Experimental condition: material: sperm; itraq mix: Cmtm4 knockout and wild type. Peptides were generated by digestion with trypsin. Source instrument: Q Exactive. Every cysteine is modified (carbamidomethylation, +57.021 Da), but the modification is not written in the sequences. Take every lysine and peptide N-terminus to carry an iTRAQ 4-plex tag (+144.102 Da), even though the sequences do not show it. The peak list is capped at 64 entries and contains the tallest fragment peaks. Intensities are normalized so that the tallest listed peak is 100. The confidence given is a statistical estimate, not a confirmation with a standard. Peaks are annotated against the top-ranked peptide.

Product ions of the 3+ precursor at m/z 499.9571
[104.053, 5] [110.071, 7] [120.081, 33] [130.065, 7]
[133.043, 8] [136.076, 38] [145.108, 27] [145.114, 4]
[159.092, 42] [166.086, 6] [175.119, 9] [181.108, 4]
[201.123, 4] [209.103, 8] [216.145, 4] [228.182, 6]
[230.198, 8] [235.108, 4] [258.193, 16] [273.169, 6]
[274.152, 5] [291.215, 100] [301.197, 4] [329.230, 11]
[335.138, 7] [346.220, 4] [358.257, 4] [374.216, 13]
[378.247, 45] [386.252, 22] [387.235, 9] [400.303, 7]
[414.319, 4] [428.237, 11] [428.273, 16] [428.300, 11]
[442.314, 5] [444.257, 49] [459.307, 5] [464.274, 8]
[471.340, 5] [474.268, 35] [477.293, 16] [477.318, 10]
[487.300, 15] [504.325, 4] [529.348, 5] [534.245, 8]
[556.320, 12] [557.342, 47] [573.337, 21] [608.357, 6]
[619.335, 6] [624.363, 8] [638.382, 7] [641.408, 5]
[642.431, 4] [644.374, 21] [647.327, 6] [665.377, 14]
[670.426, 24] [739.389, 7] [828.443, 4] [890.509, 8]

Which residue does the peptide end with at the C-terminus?
Residue: lysine (K).

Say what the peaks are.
{"y1 +K": 291.215, "y2 +S": 378.247, "y3 +V": 477.318, "y4 +M": 608.357, "y5 +G": 665.377, "y6 +Y": 828.443, "b1 +A": 216.145, "b2 +L": 329.230, "b3 +D": 444.257, "b4 +L": 557.342, "b5 +L": 670.426, "b7 +YG": 890.509, "y3-H2O": 459.307, "a4": 529.348, "a5": 642.431, "imm(M)": 104.053, "imm(Y)": 136.076, "cleaved tag": 145.108}

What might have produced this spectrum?
#1 ALDLLYGMVSK (0.99)

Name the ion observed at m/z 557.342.
mz=557.342; ion=b4; description=the first 4 residues (ALDL), charge 1+